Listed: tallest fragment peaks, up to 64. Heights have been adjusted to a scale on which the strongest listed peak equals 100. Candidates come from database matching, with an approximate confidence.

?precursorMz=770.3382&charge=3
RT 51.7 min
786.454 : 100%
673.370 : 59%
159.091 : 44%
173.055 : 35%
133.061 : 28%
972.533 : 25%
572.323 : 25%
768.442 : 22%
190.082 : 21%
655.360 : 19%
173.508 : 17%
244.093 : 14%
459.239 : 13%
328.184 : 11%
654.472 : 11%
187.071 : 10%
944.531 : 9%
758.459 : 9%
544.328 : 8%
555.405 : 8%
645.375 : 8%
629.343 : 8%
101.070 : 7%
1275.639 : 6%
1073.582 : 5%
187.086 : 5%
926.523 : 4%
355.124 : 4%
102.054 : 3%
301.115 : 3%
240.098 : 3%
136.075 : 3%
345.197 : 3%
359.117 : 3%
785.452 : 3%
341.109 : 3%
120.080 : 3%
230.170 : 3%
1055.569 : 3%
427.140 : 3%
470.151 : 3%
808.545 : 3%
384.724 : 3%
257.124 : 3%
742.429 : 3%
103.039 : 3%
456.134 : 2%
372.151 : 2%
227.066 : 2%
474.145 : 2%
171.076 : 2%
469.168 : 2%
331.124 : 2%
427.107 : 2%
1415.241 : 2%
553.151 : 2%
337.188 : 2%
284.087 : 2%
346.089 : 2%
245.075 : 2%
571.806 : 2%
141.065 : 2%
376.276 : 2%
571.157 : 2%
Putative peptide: [+229.1629]-DNLTLWTSDQQDDDGGEGN (0.99)
Mods: a TMT 6/10/11-plex tag on the N-terminus; Formula: C91[13C]4H142N25[15N]O41; Monoisotopic mass: 2307.9930 Da; Intensity explained: 78%; Bonds covered: 10 of 18; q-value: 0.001; From protein: 14-3-3 protein gamma (YWHAG, P61981); Residues: 228-246; Observed mass: 2307.993 Da; Specificity: one end was not made by the enzyme
Marked peaks:
- b5, 786.454
- b4, 673.370
- immonium W, 159.091
- y2-NH3, 173.055
- y1, 133.061
- b6, 972.533
- b3, 572.323
- b5-H2O, 768.442
- y2, 190.082
- b4-H2O, 655.360
- internal-DQ, 244.093
- b2, 459.239
- internal-GE, 187.071
- a5, 758.459
- a3, 544.328
- a4, 645.375
- immonium Q, 101.070
- b9, 1275.639
- b7, 1073.582
- immonium E, 102.054
- y3-H2O, 301.115
- b1, 345.197
- y4-NH3, 359.117
- intact tag, 230.170
- b7-H2O, 1055.569
- internal-QQ, 257.124
- internal-DQQ, 372.151
- internal-QDDD, 474.145
- internal-SDQ, 331.124
- internal-DDD, 346.089

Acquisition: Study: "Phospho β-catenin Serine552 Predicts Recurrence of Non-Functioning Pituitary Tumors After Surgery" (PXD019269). This one is from Homo sapiens. Sample details: material: pituitary tumour tissue; clinical group: non-functioning pituitary tumour; extract: TiO2 phosphopeptide enrichment; tmt channels: non-invasive/non-recurrent (126), invasive (127, 129), recurrent (130); fraction: bRPLC fraction 11. The proteins had been digested by trypsin. Note that the data were acquired on LTQ Orbitrap with HCD fragmentation.